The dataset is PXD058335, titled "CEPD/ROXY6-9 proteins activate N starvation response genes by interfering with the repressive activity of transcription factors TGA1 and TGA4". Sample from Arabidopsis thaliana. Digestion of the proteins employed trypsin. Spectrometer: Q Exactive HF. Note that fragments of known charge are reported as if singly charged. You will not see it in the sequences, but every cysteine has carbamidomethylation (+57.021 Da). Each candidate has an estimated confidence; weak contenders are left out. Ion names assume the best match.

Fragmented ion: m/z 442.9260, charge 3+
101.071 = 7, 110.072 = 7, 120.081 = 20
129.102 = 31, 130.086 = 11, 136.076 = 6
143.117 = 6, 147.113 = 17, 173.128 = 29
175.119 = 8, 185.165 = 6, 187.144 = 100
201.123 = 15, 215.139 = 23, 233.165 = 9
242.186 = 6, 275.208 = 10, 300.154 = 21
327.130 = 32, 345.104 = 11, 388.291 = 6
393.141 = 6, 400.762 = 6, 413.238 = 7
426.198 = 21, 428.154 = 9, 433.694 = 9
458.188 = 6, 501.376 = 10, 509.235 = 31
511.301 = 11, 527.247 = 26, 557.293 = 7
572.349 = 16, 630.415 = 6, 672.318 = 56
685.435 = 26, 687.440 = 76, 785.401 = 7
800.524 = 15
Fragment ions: 147.113 y1 +K; 275.208 y2 +K; 388.291 y3 +L; 501.376 y4 +L; 630.415 y5 +E; 687.440 y6 +G; 800.524 y7 +I; 400.762 y7 2+; 327.130 b4; 426.198 b5 +V; 527.247 b6 +T; 129.102 y1-H2O; 130.086 y1-NH3; 509.235 b6-H2O; 300.154 int(IGE); 413.238 int(IGEL)
Top hit: PGGDVTIGELLKK (0.99)
Chemical formula: C59H103N15O19 | Monoisotopic mass: 1325.7555 Da | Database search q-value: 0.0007 | Precursor neutral mass: 1325.756 Da